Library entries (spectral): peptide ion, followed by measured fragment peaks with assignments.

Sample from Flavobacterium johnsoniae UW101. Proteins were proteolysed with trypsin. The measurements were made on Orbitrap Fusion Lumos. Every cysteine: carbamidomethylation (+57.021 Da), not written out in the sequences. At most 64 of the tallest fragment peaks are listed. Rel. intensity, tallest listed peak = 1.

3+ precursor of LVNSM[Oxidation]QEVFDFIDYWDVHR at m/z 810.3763
159.090/0.09 imm(W)
165.068/0.03
175.118/0.24 y_1
185.164/0.55 a_2
201.122/0.04
202.081/0.04 NS internal
213.158/0.18 b_2
233.164/0.05
235.073/0.05 SM[Oxidation] internal
235.107/0.07 FD-CO internal
251.101/0.04
252.144/0.03
258.107/0.12 QE internal
263.101/0.14 FD internal
276.099/0.05 M[Oxidation]Q internal
295.150/0.05 y_2-NH3
312.176/0.18 y_2
327.201/0.04 b_3
332.088/0.04
339.164/0.03 QEV-H2O internal
349.115/0.05 NSM[Oxidation] internal
357.175/0.09 QEV internal
362.169/0.05 VFD internal
363.133/0.04 SM[Oxidation]Q internal
366.141/0.05
376.185/0.04 EVF internal
394.218/0.03 y_3-NH3
405.140/0.06 M[Oxidation]QE internal
409.686/0.04
410.168/0.04 FDF internal
411.244/0.44 y_3
411.272/0.03
465.175/0.03 DYW internal
477.174/0.06 NSM[Oxidation]Q internal
492.173/0.07 SM[Oxidation]QE internal
526.270/0.33 y_4
561.266/0.04 b_5
580.200/0.04 DYWD internal
588.205/0.04
591.239/0.03
606.213/0.09
619.273/0.03
687.270/0.04
688.262/0.03
705.285/0.09
712.282/0.04
712.348/0.39 y_5
801.339/0.06 b_7-NH3
818.364/0.10 b_7
858.381/0.04 y_6-NH3
875.409/0.67 y_6
900.406/0.06 b_8-NH3
917.434/0.06 b_8
926.422/0.03 y_14-NH3^2
973.412/0.08 y_7-NH3
990.435/1.00 y_7
1103.519/0.31 y_8
1179.522/0.05 b_10
1250.585/0.23 y_9
1348.599/0.03
1365.610/0.24 y_10
1512.676/0.26 y_11
1513.678/0.28 y_11 M+1
1611.744/0.10 y_12
Posterior probability: 0.99

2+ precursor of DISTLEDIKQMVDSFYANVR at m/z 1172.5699
166.611/0.04
167.874/0.05
171.076/0.06
175.118/0.13 y_1
182.319/0.05
187.143/0.06 TL-CO internal
189.416/0.04
201.122/0.54 a_2
215.138/0.09 TL internal
229.117/0.39 b_2
242.185/0.06 IK internal
242.661/0.05
276.190/0.05
284.159/0.17 IST-H2O internal
298.139/0.18 b_3-H2O
302.169/0.06 IST internal
309.695/0.05
312.154/0.06
316.149/0.09 b_3
358.160/0.23 LED internal
371.199/0.07 y_3-NH3
381.175/0.22
399.186/0.44 b_4-H2O
417.195/0.09 b_4
424.110/0.06
431.212/0.08 STLE internal
443.247/0.06
453.559/0.05
458.201/0.06
459.206/0.16 TLED internal
459.266/0.13 y_4
512.270/0.18 b_5-H2O
528.226/0.07
530.282/0.07 b_5
546.239/0.22
622.329/0.16 y_5
631.323/0.09 a_6
641.315/0.09 b_6-H2O
659.324/0.06 b_6
676.282/0.08
729.359/0.10 y_12^2
774.346/0.16 b_7
856.427/1.00 y_7
888.175/0.06
955.748/0.06
971.453/0.39 y_8
1043.146/0.07
1070.521/0.38 y_9
1143.586/0.06 b_10
1145.587/0.07
1201.558/0.69 y_10
1304.740/0.07
1311.612/0.13 y_11-H2O
1312.596/0.36 y_11-NH3
1329.615/0.76 y_11
1457.711/0.66 y_12
1467.692/0.07
1570.791/0.20 y_13
1685.817/0.21 y_14
1814.846/0.13 y_15
1927.952/0.07 y_16
Posterior probability: 0.99

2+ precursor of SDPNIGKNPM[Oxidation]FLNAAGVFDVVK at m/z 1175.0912
184.107/0.09
186.123/0.11
212.102/1.00
229.128/0.08
245.094/0.07
246.180/0.20 y_2
263.101/0.09
280.164/0.06
297.191/0.14
299.207/0.07 IGK internal
300.166/0.07 GKN internal
325.186/0.33 PNI internal
345.248/0.15 y_3
362.169/0.13 VFD internal
382.207/0.13 PNIG internal
392.162/0.10 PM[Oxidation]F internal
399.233/0.07
413.250/0.09 NIGK internal
414.160/0.33 b_4
419.190/0.08 GVFD internal
460.275/0.13 y_4
482.223/0.06
490.227/0.05
493.275/0.07
499.249/0.13 a_5
505.246/0.05 PM[Oxidation]FL internal
510.302/0.18 PNIGK internal
518.260/0.05
527.244/0.30 b_5
555.289/0.06
584.266/0.11 b_6
606.333/0.21
607.339/0.26 y_5
619.288/0.08 PM[Oxidation]FLN internal
624.344/0.25 PNIGKN internal
626.328/0.08
657.336/0.06
690.325/0.07 PM[Oxidation]FLNA internal
697.364/0.05
706.410/0.07 y_6
754.385/0.05
763.430/0.23 y_7
774.371/0.06
808.393/0.11 b_8-H2O
809.381/0.12 b_8-NH3
826.402/0.20 b_8
834.468/0.20 y_8
905.505/0.15 y_9
917.454/0.05
1019.547/0.21 y_10
1042.065/0.06
1073.557/0.08
1074.563/0.09
1115.546/0.07
1132.630/0.14 y_11
1179.546/0.06
1279.696/0.15 y_12
1362.729/0.05 y_13-CH4SO
1442.764/0.05
1459.784/0.53 y_14-CH4SO
1523.780/0.20 y_14
1573.826/0.13 y_15-CH4SO
1638.832/0.06
1758.940/0.10 y_17-CH4SO
Posterior probability: 0.99

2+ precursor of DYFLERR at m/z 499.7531
112.086/0.08 imm(R-NH3)
120.080/0.21 imm(F)
129.101/0.02
136.075/0.20 imm(Y)
147.112/0.02
157.107/0.02 y_1-H2O
158.092/0.02 y_1-NH3
166.113/0.17
175.118/0.38 y_1
187.143/0.03
188.069/0.02
206.080/0.02
233.091/0.04
233.163/0.04 FL-CO internal
243.133/0.02 LE internal
251.101/0.74 a_2
261.158/0.04 FL internal
271.184/0.02
279.096/0.25 b_2
283.142/0.09 YF-CO internal
286.149/0.01 ER internal
287.176/0.04 y_4^2
289.197/0.01
311.137/0.04 YF internal
313.208/0.06 y_2-H2O
314.192/0.07 y_2-NH3
331.218/0.17 y_2
352.196/0.05 y_5-NH3^2
360.709/0.16 y_5^2
381.141/0.02
393.217/0.02
399.232/0.01 LER internal
417.243/0.02
426.163/0.14 b_3
433.234/0.02 y_6-H2O^2
433.726/0.02 y_6-NH3^2
442.240/1.00 y_6^2
443.236/0.19 y_3-NH3
447.734/0.02
460.259/0.05 y_3
469.245/0.04
482.233/0.02
490.748/0.03 precursor-H2O^2
491.242/0.07 precursor-NH3^2
513.312/0.04
526.259/0.02
531.322/0.04
539.246/0.02 b_4
539.289/0.02
546.299/0.03 FLER internal
556.316/0.31 y_4-NH3
564.309/0.06
573.343/0.10 y_4
660.378/0.08
668.289/0.02 b_5
678.387/0.03
703.383/0.38 y_5-NH3
709.361/0.02
720.410/0.07 y_5
727.372/0.05
785.424/0.02
796.393/0.03 a_6
824.387/0.05 b_6
842.397/0.14
Posterior probability: 0.99

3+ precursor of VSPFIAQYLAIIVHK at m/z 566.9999
147.112/0.08 y_1
156.076/0.08
157.133/0.11 IA-CO internal
159.112/0.52 a_2
185.091/0.07 SP internal
185.128/0.10 IA internal
187.107/0.25 b_2
200.102/0.10 AQ internal
217.132/0.46 PF-CO internal
233.164/0.12 FI-CO internal
237.133/0.14 VH internal
245.127/0.71 PF internal
249.159/0.08 YL-CO internal
261.158/0.09 FI internal
266.160/0.34 y_2-H2O
277.152/0.07 YL internal
284.171/0.70 y_2
298.211/0.12 LAI internal
305.206/0.05 y_5^2
313.186/0.09 IAQ internal
330.217/0.05
332.159/0.05 SPF internal
340.724/0.07 y_6^2
350.218/0.10 IVH internal
358.211/0.37 PFI internal
360.689/0.05
363.165/0.08 AQY internal
368.228/0.05
383.238/0.42 y_3
397.280/0.06 AIIV internal
401.251/0.05
429.248/0.26 PFIA internal
431.228/0.06 b_4
445.242/0.06 SPFI internal
446.276/0.07
459.222/0.07
463.300/0.07 IIVH internal
476.248/0.06 IAQY internal
496.322/0.44 y_4
506.342/0.06
534.335/0.13
540.280/0.05
547.286/0.08
557.306/0.55 PFIAQ internal
609.405/0.42 y_5
626.327/0.05
644.339/0.11
660.370/0.09
680.442/1.00 y_6
692.373/0.05
703.344/0.06
720.369/0.57 PFIAQY internal
773.450/0.05
793.525/0.37 y_7
800.458/0.05 y_14^2
807.403/0.06
833.446/0.08
904.488/0.15
956.588/0.36 y_8
1017.575/0.07
1067.625/0.05 y_9-NH3
1084.647/0.11 y_9
1155.681/0.28 y_10
1268.765/0.10 y_11
Posterior probability: 0.99